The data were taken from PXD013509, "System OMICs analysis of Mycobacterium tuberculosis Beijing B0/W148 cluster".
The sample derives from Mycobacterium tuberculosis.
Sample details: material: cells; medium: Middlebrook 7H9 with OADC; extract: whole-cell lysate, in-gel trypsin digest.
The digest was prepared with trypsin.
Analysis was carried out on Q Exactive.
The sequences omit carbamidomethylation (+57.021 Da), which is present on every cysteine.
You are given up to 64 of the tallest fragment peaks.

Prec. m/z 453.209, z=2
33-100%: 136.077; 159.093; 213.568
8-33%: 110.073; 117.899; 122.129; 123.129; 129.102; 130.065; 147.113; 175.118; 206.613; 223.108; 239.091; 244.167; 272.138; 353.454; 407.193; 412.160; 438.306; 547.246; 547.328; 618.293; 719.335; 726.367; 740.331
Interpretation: WTAEENR
Confidence in the match: 98%
Mods: none; Chemical formula: C38H56N12O14; Cleavages seen: 4 of 6; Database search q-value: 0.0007; From protein: Putative acyl-[acyl-carrier-protein] desaturase DesA1 (desA1, P9WNZ7); Position in protein: 103-109; Residues whose order the peaks leave open: E4-N6
Annotated peaks: 175.118 y1 +R; 547.246 y4 +EEN; 618.293 y5 +A; 719.335 y6 +T; 272.138 y2-17; 159.093 imm(W)